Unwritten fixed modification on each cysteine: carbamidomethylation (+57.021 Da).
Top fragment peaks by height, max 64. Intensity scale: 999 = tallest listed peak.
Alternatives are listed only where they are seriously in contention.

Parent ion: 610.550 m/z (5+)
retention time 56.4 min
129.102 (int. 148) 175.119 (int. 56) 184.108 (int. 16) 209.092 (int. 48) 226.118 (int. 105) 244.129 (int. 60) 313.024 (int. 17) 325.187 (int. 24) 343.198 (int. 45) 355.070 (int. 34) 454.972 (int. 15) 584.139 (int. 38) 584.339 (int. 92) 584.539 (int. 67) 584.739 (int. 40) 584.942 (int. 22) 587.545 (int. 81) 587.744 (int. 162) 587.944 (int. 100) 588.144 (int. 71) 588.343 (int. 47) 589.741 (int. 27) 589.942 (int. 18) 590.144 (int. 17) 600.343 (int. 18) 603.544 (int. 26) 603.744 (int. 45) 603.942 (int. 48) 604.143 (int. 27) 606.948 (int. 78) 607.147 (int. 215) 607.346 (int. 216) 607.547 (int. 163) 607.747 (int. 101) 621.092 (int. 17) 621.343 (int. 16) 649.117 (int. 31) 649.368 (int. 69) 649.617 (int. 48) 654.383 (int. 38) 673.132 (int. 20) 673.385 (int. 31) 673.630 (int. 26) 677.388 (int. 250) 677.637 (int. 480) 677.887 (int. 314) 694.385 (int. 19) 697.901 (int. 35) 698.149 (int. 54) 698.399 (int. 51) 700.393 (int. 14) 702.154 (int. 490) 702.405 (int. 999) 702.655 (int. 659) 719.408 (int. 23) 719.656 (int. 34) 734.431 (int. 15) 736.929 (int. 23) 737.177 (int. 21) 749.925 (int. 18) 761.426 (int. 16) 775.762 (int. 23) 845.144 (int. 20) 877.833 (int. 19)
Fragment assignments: 175.119 y1 +R, 654.383 y10^2, 761.426 y12^2 +VD, 587.545 y24^5, 244.129 b2 +DK, 343.198 b3 +V, 226.118 b2-H2O, 325.187 b3-H2O, 606.948 prec-H2O^5, 607.147 prec-NH3^5, 587.744 y24^5 isotope, 587.944 y24^5 2nd isotope, 588.144 y24^5 3rd isotope, 607.346 prec-NH3^5 isotope, 607.547 prec-NH3^5 2nd isotope, 607.747 prec-NH3^5 3rd isotope
Putative IDs:
1. DKVLIRIMVSRSEVDMLKIRSEFKR (60%)
Precursor neutral mass: 3047.714 Da

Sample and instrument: The sample comes from Homo sapiens. Proteolytic enzyme: trypsin. Fragmentation used: HCD.